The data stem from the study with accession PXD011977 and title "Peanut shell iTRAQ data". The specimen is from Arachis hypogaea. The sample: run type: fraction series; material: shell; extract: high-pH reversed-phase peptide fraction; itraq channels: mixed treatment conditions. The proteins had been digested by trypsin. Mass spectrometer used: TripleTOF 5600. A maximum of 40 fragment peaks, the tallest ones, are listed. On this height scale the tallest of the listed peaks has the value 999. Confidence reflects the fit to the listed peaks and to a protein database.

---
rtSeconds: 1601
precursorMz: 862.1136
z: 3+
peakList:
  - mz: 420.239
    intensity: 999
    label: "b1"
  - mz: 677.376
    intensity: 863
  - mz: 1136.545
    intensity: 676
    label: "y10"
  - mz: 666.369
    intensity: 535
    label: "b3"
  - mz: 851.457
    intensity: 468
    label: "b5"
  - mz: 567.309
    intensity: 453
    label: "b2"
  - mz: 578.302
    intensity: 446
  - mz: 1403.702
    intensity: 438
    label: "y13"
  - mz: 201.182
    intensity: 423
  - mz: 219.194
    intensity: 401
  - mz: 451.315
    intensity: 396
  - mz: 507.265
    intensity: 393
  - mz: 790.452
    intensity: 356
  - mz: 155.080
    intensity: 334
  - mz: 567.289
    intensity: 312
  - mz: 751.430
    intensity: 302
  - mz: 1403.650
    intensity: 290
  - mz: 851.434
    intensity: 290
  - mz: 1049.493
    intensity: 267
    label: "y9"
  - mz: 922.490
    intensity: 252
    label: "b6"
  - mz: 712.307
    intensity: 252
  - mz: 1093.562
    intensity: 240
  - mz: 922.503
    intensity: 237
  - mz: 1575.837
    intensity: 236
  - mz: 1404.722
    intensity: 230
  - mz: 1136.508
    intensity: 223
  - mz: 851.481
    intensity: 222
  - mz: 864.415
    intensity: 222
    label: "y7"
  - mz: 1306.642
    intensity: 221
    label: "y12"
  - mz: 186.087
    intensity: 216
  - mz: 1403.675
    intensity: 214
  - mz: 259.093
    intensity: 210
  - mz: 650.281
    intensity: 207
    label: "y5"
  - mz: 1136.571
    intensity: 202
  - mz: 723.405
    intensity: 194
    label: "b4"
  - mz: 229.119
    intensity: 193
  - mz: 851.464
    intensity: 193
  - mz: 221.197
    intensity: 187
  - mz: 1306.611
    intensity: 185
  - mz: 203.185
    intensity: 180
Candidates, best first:
1) [iTRAQ8plex]-N[Deamidated]FVGQAATSPGISGQTIQESMR [very strong, 99%]
PTMs: an iTRAQ 8-plex tag on the N-terminus and deamidation on N1
Elemental formula: C102[13C]7H178N31[15N]O38S
Calculated mass: 2583.2906 Da
Mass error: +11.0 ppm
Backbone bonds with an ion: 12 of 21
Observed mass: 2583.319 Da
Order not shown by the fragments: A7-S9, G11-I12, G14-Q15, T16-I17, Q18-R22